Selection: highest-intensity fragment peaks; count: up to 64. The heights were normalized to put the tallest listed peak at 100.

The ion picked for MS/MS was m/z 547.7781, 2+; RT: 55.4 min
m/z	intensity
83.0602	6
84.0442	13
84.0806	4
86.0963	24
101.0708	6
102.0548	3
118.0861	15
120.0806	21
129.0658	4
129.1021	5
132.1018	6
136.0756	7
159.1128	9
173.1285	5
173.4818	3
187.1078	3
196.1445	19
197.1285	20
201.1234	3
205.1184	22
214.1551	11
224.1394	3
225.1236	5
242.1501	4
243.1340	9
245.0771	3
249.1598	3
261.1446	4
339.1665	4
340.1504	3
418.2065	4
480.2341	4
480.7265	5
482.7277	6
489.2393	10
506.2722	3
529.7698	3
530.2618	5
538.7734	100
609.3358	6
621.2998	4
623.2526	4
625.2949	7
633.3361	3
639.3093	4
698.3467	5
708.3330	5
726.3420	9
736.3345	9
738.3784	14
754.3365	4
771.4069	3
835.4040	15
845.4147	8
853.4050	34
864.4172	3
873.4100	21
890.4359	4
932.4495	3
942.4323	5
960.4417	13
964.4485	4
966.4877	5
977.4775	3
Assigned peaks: y1 (118.0861), y2 (205.1184), y5 (609.3358), y6 (738.3784), y7 (853.4050), y8 (966.4877), b2 (242.1501), b7 (890.4359), b8 (977.4775), b8++ (489.2393), y2-H2O (187.1078), b2-H2O (224.1394), b2-NH3 (225.1236), b3-H2O (339.1665), b3-NH3 (340.1504), b5-NH3 (625.2949), b6-NH3 (726.3420), b7-NH3 (873.4100), b8-NH3 (960.4417), b8-H2O++ (480.2341), b8-NH3++ (480.7265), a1 (101.0708), a2 (214.1551), precursor-H2O++ (538.7734), int DE (245.0771), imm. E-H2O (84.0442), imm. L/I (86.0963), imm. E (102.0548), imm. F (120.0806)
Candidates: {"QLDERTFSV": "confident, 99%"}
PTMs: none
Theoretical neutral mass: 1093.5404 Da
Intensity explained: 64%
Cleavages seen: 6 of 8
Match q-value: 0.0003
Protein: Gliomedin (GLDN, Q6ZMI3)

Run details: Derived from Homo sapiens. Sample preparation did not include digestion with a protease. Instrument: Orbitrap Fusion, HCD.